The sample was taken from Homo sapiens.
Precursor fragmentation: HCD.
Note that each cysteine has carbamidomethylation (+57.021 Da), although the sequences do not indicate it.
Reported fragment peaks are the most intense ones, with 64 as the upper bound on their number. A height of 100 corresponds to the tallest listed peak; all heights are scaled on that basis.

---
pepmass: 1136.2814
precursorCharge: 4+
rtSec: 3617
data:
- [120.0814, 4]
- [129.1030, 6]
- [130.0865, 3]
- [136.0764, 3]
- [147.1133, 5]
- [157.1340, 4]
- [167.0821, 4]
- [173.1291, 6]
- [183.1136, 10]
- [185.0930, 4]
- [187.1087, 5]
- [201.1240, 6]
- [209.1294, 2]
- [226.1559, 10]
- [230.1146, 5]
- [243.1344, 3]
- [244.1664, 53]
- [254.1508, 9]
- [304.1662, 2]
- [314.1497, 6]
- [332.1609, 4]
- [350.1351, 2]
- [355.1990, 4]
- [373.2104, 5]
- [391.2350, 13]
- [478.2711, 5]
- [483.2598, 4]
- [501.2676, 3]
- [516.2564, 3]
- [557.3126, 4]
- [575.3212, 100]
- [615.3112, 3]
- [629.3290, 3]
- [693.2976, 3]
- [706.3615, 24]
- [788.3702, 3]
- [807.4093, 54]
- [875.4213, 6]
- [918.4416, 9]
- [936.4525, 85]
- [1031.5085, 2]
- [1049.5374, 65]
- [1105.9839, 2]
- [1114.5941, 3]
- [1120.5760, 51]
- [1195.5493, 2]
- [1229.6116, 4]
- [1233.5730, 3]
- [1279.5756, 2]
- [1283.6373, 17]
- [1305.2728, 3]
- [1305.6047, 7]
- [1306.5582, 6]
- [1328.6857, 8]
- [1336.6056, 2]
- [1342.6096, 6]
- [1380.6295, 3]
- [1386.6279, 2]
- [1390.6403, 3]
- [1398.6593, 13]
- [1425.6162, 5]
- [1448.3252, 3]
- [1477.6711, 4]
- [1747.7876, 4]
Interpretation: (carb)-EDPSYKWREEHRLSATQQSELRDVCDYAIETMPSFPK
Match probability: 0.90
Chemical formula: C196H297N55O66S2 | Precursor error: -1.1 ppm | Bond coverage: 12 of 36 | Measured neutral mass: 4541.096 Da | Residues the ladder does not order: E1-C25
Ion assignments:
  120.0814 F immonium
  129.1030 y1-H2O+
  130.0865 y1-NH3+
  136.0764 Y immonium
  147.1133 y1+
  167.0821 internal PS-H2O
  173.1291 internal LS-CO
  183.1136 internal LS-H2O
  185.0930 internal PS
  201.1240 internal LS
  226.1559 y2-H2O+
  230.1146 internal TQ
  243.1344 internal EL
  244.1664 y2+
  314.1497 internal PSF-H2O
  332.1609 internal PSF
  350.1351 internal DYA
  373.2104 internal LSAT
  391.2350 y3+
  478.2711 y4+
  557.3126 y5-H2O+
  575.3212 y5+
  706.3615 y6+
  807.4093 y7+
  918.4416 y8-H2O+
  936.4525 y8+
  1049.5374 y9+
  1120.5760 y10+
  1283.6373 y11+
  1398.6593 y12+